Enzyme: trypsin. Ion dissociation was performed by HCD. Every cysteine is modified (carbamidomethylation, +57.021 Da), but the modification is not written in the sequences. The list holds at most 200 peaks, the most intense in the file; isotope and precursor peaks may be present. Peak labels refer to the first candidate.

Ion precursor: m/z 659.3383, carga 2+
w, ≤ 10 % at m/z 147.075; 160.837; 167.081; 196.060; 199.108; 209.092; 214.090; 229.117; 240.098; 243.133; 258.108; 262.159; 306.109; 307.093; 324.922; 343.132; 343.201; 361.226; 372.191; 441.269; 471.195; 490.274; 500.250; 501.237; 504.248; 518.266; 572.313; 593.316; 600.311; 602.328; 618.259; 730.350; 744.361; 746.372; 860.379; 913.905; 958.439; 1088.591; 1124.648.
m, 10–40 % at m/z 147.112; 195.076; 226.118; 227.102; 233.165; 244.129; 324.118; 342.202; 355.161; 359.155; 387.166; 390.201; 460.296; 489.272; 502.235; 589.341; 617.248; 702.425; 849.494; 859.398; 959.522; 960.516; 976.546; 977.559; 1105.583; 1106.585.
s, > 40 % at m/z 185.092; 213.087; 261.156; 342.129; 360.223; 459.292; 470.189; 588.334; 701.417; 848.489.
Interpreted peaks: 147.112 y1, 261.156 y2, 360.223 y3, 459.292 y4, 588.334 y5, 701.417 y6, 848.489 y7, 976.546 y8, 1105.583 y9, 213.087 b2, 342.129 b3, 470.189 b4, 617.248 b5, 730.350 b6, 958.439 b8, 244.129 y2-NH3, 343.201 y3-NH3, 342.202 y6-H2O^2, 959.522 y8-NH3, 593.316 y10-NH3^2, 195.076 b2-H2O, 324.118 b3-H2O, 185.092 a2, 199.108 int. PE-CO, 209.092 int. PE-H2O, 227.102 int. PE, 229.117 int. EV, 240.098 int. EQ-H2O, 243.133 int. IE, 258.108 int. EQ, 355.161 int. PEQ, 372.191 int. FIE-H2O, 390.201 int. FIE, 441.269 int. IEVV, 489.272 int. FIEV, 744.361 int. PEQFIE, 214.090 b2 isotope, 262.159 y2 isotope, 343.132 b3 isotope, 361.226 y3 isotope, 460.296 y4 isotope, 471.195 b4 isotope, 490.274 int. FIEV isotope, 589.341 y5 isotope, 702.425 y6 isotope, 849.494 y7 isotope, 1106.585 y9 isotope
First choice: DPEQFIEVVNK
Match probability: 0.99
Also possible: none
PTMs: none
Chemical formula: C59H92N14O20
Calculated monoisotopic mass: 1316.6612 Da
Precursor error: +0.6 ppm
Intensity explained: 82%
Bonds covered: 9 of 10
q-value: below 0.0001
Species: Bdellovibrio bacteriovorus
Order taken from the database: D1-P2